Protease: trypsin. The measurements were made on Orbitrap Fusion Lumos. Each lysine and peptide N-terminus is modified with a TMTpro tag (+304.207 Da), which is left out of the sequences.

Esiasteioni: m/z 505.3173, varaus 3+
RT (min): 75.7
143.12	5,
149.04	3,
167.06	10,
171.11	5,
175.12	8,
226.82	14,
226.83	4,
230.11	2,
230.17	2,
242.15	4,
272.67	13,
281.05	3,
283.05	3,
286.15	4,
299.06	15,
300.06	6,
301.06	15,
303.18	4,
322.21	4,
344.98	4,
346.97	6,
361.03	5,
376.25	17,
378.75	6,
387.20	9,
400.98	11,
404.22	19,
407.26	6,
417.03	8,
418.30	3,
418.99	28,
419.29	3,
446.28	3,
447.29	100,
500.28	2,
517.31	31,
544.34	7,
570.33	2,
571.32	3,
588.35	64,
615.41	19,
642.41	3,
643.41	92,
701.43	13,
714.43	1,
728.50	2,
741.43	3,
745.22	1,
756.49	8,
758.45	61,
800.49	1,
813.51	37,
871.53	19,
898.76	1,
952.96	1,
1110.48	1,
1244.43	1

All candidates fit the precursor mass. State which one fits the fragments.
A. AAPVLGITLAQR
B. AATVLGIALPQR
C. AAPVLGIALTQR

C
Matching the b and y ions to the spectrum gives 12 for A, 4 for B and 14 for C.

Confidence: firm, 99%
Assigned peaks:
175.12	y1 +R
303.18	y2 +Q
404.22	y3 +T
517.31	y4 +L
588.35	y5 +A
701.43	y6 +I
758.45	y7 +G
871.53	y8 +L
376.25	b1 +A
447.29	b2 +A
544.34	b3 +P
643.41	b4 +V
756.49	b5 +L
813.51	b6 +G
286.15	y2-NH3
387.20	y3-NH3
500.28	y4-NH3
570.33	y5-H2O
571.32	y5-NH3
741.43	y7-NH3
419.29	a2
615.41	a4
728.50	a5
143.12	internal-LG-CO
171.11	internal-LG
230.11	internal-TQ
242.15	internal-GIA